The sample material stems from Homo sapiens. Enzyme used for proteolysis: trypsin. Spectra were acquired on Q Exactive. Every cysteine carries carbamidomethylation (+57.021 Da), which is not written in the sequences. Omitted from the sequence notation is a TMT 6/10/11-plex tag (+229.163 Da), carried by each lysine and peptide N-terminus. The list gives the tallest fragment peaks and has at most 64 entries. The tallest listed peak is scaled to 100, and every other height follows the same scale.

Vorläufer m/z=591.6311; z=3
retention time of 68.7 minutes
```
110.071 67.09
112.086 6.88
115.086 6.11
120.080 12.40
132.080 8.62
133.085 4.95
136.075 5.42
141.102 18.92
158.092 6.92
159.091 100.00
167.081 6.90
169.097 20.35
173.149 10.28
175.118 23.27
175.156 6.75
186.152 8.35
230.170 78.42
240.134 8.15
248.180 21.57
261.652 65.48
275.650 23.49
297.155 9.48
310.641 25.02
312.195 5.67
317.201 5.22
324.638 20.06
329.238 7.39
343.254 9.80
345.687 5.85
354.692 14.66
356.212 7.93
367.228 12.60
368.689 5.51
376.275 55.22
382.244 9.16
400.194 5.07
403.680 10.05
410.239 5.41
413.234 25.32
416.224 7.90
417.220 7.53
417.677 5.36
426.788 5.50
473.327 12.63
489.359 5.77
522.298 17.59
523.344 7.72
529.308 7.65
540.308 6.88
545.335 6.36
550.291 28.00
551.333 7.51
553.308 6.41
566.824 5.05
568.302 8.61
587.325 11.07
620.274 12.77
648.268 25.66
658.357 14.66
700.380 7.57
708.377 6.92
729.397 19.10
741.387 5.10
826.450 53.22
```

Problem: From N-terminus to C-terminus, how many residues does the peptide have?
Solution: Length: 15 residues.

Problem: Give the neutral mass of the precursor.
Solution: 1771.871 Da, obtained as 3 × (m/z − 1.00728).

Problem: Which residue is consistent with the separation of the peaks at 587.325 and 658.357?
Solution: A gap of 71.032 fits alanine (A), residue mass 71.037.

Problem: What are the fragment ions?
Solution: 175.118: y1 +R, 417.220: y4 +AGN, 587.325: y6 +GL, 658.357: y7 +A, 729.397: y8 +A, 826.450: y9 +P, 648.268: b4, 324.638: b4++, 417.677: b5++ +W, 158.092: y1-NH3, 400.194: y4-NH3, 356.212: b2-H3PO4, 413.234: b3-H3PO4, 550.291: b4-H3PO4, 275.650: b4-H3PO4++, 368.689: b5-H3PO4++, 620.274: a4, 141.102: PA-CO internal, 169.097: PA internal, 240.134: PAA internal, 297.155: PAAG internal, 410.239: PAAGL internal, 110.071: imm H, 112.086: imm R-NH3, 159.091: imm W, 230.170: tag ion

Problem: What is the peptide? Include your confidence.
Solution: GS(ph)GHWLPAAGLAGNR (near certain)

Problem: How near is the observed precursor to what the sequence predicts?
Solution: With a calculated m/z of 591.6313, the error comes to -0.4 ppm.

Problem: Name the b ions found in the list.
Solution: b4 and b5.

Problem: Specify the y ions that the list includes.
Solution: y1, y4, y6, y7, y8 and y9.

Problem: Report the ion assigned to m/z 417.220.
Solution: m/z 417.220 = y4; the last 4 residues (AGNR), charge 1+.